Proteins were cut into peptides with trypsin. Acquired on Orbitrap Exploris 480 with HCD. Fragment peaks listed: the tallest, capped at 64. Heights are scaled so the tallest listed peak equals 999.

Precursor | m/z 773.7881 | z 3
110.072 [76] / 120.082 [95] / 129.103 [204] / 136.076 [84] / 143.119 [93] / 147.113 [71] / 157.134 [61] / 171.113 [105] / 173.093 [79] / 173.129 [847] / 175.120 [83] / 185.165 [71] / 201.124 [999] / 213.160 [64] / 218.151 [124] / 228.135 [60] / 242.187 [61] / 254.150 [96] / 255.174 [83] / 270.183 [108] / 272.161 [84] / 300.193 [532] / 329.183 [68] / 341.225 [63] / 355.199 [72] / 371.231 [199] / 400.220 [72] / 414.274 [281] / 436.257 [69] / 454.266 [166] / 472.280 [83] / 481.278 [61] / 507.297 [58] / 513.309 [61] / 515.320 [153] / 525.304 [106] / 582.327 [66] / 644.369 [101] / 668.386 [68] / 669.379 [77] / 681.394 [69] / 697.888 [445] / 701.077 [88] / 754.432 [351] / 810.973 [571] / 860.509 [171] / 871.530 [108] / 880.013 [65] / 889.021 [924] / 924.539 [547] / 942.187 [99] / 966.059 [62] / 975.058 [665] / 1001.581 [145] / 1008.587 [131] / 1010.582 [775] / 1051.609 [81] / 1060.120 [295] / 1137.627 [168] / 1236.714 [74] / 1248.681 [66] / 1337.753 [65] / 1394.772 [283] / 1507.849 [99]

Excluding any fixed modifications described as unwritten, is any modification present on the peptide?
No modifications to list.

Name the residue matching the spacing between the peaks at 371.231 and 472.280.
The two peaks differ by 101.049; this matches threonine (T), residue mass 101.048.

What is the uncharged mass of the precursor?
2318.342 Da, i.e. (m/z − 1.00728) × 3.

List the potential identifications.
SLVATAGVLLGTVEHVKETPVAK [high, 99%]

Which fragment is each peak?
201.124 → b2
889.021 → y17(2+)
173.129 → a2
1010.582 → y20(2+)
975.058 → y19(2+)
810.973 → y15(2+)
924.539 → y18(2+)
300.193 → b3
697.888 → y13(2+)
754.432 → y14(2+)
1060.120 → y21(2+)
1394.772 → y13
414.274 → y4
129.103 → y1-H2O
371.231 → b4
860.509 → y16(2+)
1137.627 → y10
454.266 → b5-H2O
515.320 → y5
1001.581 → y20-H2O(2+)
1008.587 → y9
218.151 → y2
270.183 → internal-GVL
871.530 → y8
525.304 → b6-H2O
171.113 → internal-VA
644.369 → y6
1507.849 → y14
254.150 → internal-VAT-H2O
143.119 → internal-VA-CO
272.161 → internal-VAT
472.280 → b5
1051.609 → b21(2+)
173.093 → internal-AT
669.379 → y12(2+)
110.072 → immonium H
1236.714 → y11
147.113 → y1
185.165 → internal-LV-CO
681.394 → b8-H2O
329.183 → internal-TAGV
582.327 → b7-H2O
1337.753 → y12
880.013 → y17-H2O(2+)
213.160 → internal-LV
966.059 → y19-H2O(2+)
228.135 → internal-AGV